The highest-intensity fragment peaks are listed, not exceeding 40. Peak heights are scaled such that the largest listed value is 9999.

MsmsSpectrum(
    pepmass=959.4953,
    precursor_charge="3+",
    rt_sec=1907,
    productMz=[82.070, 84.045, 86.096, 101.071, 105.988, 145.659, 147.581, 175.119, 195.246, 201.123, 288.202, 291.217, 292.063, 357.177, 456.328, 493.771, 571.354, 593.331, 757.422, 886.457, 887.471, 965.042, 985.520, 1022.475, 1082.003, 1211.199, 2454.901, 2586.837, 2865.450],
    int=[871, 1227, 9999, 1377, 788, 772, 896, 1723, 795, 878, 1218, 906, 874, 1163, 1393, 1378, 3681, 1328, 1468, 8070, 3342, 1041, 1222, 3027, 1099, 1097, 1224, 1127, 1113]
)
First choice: (+144.10)-VVLDGEEVQIDILDTAGQEDYAAIR, very likely
Precursor mass error: +2.4 ppm
Fragment ions:
84.045: E-H2O immonium
86.096: L/I immonium
101.071: Q immonium
175.119: y1
288.202: y2
357.177: int. EVQ
456.328: b3
571.354: b4
593.331: y5
757.422: b6
886.457: b7
985.520: b8
1022.475: y9

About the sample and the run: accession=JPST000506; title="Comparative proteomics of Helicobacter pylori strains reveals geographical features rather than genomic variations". Sample conditions: organism: Helicobacter pylori. Cleaved with trypsin.